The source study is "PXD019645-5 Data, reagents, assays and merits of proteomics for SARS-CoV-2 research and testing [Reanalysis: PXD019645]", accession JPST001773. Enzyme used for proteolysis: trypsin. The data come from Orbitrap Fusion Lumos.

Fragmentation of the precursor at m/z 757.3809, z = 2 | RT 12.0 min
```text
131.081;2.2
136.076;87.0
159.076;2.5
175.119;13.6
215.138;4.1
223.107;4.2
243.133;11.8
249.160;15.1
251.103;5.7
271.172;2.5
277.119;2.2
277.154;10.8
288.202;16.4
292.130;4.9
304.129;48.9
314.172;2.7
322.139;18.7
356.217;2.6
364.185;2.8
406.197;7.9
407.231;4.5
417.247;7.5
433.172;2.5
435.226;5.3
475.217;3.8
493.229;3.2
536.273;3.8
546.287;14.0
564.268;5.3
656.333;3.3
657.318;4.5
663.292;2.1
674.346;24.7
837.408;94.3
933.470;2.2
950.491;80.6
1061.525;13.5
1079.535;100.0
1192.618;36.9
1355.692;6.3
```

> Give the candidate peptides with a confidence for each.
ASYLEIYQEEIR
Confidence: secure, 99%
Other contenders: -

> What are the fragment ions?
131.081 -> a2+, 136.076 -> imm Y, 159.076 -> b2+, 175.119 -> y1+, 215.138 -> int(LE-CO), 223.107 -> int(SY-CO), 243.133 -> int(LE), 249.160 -> int(YL-CO), 251.103 -> int(SY), 277.154 -> int(YL), 288.202 -> y2+, 292.130 -> int(YQ), 304.129 -> b3-H2O+, 322.139 -> b3+, 356.217 -> int(LEI), 364.185 -> int(SYL), 406.197 -> int(YLE), 407.231 -> a4+, 417.247 -> y3+, 435.226 -> b4+, 493.229 -> int(SYLE), 536.273 -> a5+, 546.287 -> y4+, 564.268 -> b5+, 656.333 -> y5-H2O+, 657.318 -> y5-NH3+, 674.346 -> y5+, 837.408 -> y6+, 933.470 -> y7-NH3+, 950.491 -> y7+, 1061.525 -> y8-H2O+, 1079.535 -> y8+, 1192.618 -> y9+, 1355.692 -> y10+

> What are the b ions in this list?
b2, b3, b4 and b5.

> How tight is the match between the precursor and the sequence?
The computed m/z is 757.3803; the error is therefore +0.8 ppm.